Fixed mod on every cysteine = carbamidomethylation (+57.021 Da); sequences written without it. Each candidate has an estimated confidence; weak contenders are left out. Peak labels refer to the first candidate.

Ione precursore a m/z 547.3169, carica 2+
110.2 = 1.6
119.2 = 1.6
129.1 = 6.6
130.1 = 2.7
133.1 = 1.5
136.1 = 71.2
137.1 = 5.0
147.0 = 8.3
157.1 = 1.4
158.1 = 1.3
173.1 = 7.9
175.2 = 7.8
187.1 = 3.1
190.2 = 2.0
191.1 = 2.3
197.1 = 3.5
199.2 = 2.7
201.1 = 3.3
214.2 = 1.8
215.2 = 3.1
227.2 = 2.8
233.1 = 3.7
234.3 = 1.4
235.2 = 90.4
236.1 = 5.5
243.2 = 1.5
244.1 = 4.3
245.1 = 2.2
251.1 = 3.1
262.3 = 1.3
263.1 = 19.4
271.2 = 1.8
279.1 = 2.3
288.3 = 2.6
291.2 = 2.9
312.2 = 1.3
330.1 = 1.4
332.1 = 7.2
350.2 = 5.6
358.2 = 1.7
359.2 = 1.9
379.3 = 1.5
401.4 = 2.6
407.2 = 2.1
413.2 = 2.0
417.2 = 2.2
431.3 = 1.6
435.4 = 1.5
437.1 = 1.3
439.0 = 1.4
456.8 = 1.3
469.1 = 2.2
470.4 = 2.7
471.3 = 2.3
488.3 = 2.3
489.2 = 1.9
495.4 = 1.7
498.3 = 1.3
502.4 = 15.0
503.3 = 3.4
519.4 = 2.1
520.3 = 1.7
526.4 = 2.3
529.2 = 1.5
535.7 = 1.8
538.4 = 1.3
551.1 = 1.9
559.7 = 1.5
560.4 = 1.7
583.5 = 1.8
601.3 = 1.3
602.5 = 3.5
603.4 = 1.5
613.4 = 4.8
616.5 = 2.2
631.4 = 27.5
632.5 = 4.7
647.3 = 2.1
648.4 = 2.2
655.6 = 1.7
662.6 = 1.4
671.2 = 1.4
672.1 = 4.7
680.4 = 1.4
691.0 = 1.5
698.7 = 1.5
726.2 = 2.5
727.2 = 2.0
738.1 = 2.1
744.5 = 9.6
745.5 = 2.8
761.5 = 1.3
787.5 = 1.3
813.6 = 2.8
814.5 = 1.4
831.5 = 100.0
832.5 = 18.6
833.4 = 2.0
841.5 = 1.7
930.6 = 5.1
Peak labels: 175.2 (y1+), 288.3 (y2+), 401.4 (y3+), 502.4 (y4+), 631.4 (y5+), 744.5 (y6+), 831.5 (y7+), 930.6 (y8+), 263.1 (b2+), 350.2 (b3+), 613.4 (y5-H2O+), 813.6 (y7-H2O+), 332.1 (b3-H2O+), 235.2 (a2+), 503.3 (y4+ M+1), 632.5 (y5+ M+1), 745.5 (y6+ M+1), 832.5 (y7+ M+1)
Putative peptide: YVSIETILR, probability 0.99
Modifications: none; Precursor error: +1.2 ppm; Source protein: Polyphosphate kinase (ppk, A0ABU5LLJ1); Position in protein: 213-221; Neutral mass: 1092.619 Da; Order taken from the database: none

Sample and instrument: Organisms in this study: Rhizobium sp. Leaf68 and Sphingomonas sp. Leaf257. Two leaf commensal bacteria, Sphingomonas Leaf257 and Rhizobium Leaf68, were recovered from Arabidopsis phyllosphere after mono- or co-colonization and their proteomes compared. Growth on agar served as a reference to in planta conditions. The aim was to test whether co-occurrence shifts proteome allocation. Digestion of the proteins employed trypsin. Recorded with HCD fragmentation (instrument: Orbitrap Fusion). Expect fragment mass errors of up to 0.5 m/z.